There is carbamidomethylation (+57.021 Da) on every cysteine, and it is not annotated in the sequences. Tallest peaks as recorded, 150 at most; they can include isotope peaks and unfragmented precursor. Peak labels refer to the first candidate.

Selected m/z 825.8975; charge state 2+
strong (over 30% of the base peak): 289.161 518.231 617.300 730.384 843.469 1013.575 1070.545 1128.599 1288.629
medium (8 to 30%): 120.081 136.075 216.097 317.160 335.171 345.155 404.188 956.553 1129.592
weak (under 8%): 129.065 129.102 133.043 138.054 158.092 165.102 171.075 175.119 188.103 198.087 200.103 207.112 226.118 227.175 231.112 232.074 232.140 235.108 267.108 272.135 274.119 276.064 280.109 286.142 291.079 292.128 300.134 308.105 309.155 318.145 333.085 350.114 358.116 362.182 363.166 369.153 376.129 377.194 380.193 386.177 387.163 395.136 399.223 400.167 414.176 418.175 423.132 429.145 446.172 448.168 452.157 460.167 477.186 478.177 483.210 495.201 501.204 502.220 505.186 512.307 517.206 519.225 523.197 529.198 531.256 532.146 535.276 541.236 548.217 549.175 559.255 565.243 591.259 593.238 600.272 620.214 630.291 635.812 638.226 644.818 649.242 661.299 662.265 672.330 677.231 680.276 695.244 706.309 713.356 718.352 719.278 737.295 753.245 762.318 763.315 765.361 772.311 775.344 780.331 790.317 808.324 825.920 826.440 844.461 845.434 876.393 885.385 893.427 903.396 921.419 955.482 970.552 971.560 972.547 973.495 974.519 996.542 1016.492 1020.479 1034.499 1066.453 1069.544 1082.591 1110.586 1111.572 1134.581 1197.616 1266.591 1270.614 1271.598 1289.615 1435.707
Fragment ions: 175.119 is y1, 232.140 is y2, 289.161 is y3, 404.188 is y4, 518.231 is y5, 617.300 is y6, 730.384 is y7, 843.469 is y8, 956.553 is y9, 1013.575 is y10, 1128.599 is y11, 1288.629 is y12, 644.818 is y12^2, 1435.707 is y13, 718.352 is y13^2, 129.065 is b2, 216.097 is b3, 363.166 is b4, 523.197 is b5, 638.226 is b6, 695.244 is b7, 808.324 is b8, 921.419 is b9, 1034.499 is b10, 158.092 is y1-17, 272.135 is y3-17, 386.177 is y4-18, 387.163 is y4-17, 501.204 is y5-17, 600.272 is y6-17, 713.356 is y7-17, 996.542 is y10-17, 1110.586 is y11-18, 1111.572 is y11-17, 1270.614 is y12-18, 1271.598 is y12-17, 635.812 is y12-18^2, 198.087 is b3-18, 345.155 is b4-18, 505.186 is b5-18, 620.214 is b6-18, 677.231 is b7-18, 790.317 is b8-18, 903.396 is b9-18, 1016.492 is b10-18, 188.103 is a3, 335.171 is a4, 495.201 is a5, 780.331 is a8, 207.112 is internal SF-28, 227.175 is internal LI, 235.108 is internal SF, 274.119 is internal GSF-18, 276.064 is internal CN[Deamidated], 280.109 is internal FC-28, 286.142 is internal N[Deamidated]GL, 292.128 is internal GSF, 308.105 is internal FC, 333.085 is internal CN[Deamidated]G, 395.136 is internal SFC, 399.223 is internal N[Deamidated]GLI, 423.132 is internal FCN[Deamidated], 446.172 is internal CN[Deamidated]GL, 452.157 is internal GSFC, 120.081 is immonium F, 133.043 is immonium C(cam), 1129.592 is y11 isotope
Peptide matches: {"AGSFCN[Deamidated]GLILVNDGGR": "99%"}
Modifications: deamidation on N6 | Monoisotopic mass: 1649.7832 Da | Mass error: -1.6 ppm | Intensity explained: 78% | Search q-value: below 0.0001 | Protein: Uncharacterized protein (SMACR_09397, A0A8S8ZFY6) | Location: 287-302 | Taxon: Sordaria macrospora

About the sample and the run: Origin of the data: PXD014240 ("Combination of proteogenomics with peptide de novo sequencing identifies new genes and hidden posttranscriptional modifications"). Sample origin: Sordaria macrospora. Recorded for this sample: strain: R19027 (wild type); genotype: wild type; genome: PRJNA391581; material: mycelium; time: 7 days; medium: BMM liquid medium; method: trypsin digestion, pH 8. Proteolytic enzyme: trypsin.